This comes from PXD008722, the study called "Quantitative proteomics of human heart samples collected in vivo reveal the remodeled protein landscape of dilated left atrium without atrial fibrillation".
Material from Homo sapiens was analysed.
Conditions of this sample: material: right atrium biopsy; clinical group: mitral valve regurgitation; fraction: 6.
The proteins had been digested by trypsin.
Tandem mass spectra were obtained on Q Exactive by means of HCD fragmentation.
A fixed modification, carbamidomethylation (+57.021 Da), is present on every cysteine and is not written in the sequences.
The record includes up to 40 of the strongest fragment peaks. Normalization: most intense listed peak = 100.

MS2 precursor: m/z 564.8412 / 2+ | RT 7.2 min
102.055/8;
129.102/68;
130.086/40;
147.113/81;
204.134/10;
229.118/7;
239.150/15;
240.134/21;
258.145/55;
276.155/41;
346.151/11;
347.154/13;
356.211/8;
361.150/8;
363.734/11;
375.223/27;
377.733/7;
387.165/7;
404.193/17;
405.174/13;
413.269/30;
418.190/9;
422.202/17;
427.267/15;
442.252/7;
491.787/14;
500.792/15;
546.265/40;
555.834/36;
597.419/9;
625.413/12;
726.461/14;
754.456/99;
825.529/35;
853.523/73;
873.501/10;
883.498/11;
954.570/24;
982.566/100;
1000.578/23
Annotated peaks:
y1 147.113
y2 276.155
y3 375.223
y7 873.501
b5 625.413
b6 754.456
b6(2+) 377.733
b7 853.523
b7(2+) 427.267
b8 982.566
b8(2+) 491.787
y1-18 129.102
y1-17 130.086
y2-18 258.145
b2-17 239.150
a5 597.419
a6 726.461
a7 825.529
a8 954.570
prec-18(2+) 555.834
internal EV 229.118
E immonium 102.055
Call: VRKQLEVEK [99%]
Modifications: none; Matched intensity: 74%; Backbone bonds with an ion: 5 of 8; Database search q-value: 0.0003; Protein's organism: Homo sapiens; Measured neutral mass: 1127.668 Da